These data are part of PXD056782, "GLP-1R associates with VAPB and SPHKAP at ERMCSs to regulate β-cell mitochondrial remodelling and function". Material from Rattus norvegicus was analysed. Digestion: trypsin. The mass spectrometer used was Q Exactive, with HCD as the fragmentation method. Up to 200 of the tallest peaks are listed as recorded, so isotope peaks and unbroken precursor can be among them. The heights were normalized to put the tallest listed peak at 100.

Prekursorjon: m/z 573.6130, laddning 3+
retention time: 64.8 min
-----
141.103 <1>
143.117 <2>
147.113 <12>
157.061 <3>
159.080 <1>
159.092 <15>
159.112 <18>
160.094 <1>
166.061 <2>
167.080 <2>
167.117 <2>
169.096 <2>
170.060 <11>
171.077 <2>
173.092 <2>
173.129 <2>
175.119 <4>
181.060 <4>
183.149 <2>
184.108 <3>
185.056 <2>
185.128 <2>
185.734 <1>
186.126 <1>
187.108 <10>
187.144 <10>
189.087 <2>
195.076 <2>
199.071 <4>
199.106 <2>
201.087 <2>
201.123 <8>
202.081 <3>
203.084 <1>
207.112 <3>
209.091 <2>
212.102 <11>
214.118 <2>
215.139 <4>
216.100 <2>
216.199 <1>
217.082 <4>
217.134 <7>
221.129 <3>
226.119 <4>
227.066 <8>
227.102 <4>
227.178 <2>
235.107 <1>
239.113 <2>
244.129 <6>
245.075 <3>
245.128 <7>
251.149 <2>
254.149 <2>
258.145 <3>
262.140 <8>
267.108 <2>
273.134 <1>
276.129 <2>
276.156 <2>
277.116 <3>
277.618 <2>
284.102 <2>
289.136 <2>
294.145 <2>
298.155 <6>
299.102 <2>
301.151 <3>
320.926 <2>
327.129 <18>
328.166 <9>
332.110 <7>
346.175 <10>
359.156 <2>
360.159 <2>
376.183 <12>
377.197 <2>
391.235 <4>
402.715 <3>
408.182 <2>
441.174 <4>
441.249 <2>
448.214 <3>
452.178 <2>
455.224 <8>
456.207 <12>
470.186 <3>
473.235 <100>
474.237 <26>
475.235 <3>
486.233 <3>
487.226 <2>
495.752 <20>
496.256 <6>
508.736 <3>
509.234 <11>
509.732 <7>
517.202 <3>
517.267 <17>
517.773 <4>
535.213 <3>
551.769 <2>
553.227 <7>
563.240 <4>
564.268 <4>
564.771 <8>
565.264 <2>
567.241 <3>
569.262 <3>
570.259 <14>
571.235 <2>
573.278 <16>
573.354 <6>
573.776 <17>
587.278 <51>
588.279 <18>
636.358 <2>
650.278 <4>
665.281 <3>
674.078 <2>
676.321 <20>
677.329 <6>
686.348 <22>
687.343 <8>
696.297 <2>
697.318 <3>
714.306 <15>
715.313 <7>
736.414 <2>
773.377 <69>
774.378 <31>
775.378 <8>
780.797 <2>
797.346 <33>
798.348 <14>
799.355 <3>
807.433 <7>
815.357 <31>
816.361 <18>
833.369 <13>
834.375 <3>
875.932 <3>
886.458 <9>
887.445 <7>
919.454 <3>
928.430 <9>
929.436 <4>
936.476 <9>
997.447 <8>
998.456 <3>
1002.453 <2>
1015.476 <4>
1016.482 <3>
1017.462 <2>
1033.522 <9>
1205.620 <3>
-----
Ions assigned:
* 147.113 = y1
* 159.112 = internal SV-CO
* 169.096 = internal SV-H2O
* 173.129 = internal IS-CO
* 184.108 = internal NP-CO
* 187.108 = internal SV
* 187.144 = internal TI-CO
* 201.123 = internal IS
* 212.102 = internal NP
* 214.118 = internal VN
* 215.139 = internal TI
* 217.082 = a2
* 217.134 = internal PF-CO
* 227.066 = b2-H2O
* 244.129 = y2-H2O
* 245.075 = b2
* 245.128 = internal PF
* 262.140 = y2
* 294.145 = y5(2+)
* 301.151 = internal SVN
* 327.129 = internal PND
* 328.166 = internal PFT-H2O
* 332.110 = a3
* 346.175 = internal PFT
* 359.156 = y3-NH3
* 376.183 = y3
* 408.182 = b7-H2O(2+)
* 441.174 = internal NPND
* 455.224 = y4-H2O
* 456.207 = y4-NH3
* 470.186 = b4-H2O
* 473.235 = y4
* 474.237 = y4+i
* 475.235 = y4+2i
* 508.736 = b9-NH3(2+)
* 567.241 = b5-H2O
* 569.262 = y5-H2O
* 570.259 = y5-NH3
* 587.278 = y5
* 588.279 = y5+i
* 686.348 = y6
* 714.306 = b6-H2O
* 715.313 = b6-H2O+i
* 773.377 = y7
* 774.378 = y7+i
* 775.378 = y7+2i
* 815.357 = b7-H2O
* 816.361 = b7-H2O+i
* 833.369 = b7
* 834.375 = b7+i
* 886.458 = y8
* 928.430 = b8-H2O
* 929.436 = b8-H2O+i
* 1015.476 = b9-H2O
* 1016.482 = b9-H2O+i
Possible identities:
* EDDKPFTISVNPNDK - very strong
Mods: none
Monoisotopic mass: 1717.8159 Da
Mass error: +0.7 ppm
Intensity explained: 60%
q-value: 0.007
From protein: Paternally-expressed gene 3 protein (Peg3, A0A8I5Y6D0)
Order not fixed by the main ion series: E1-D2, D3-T7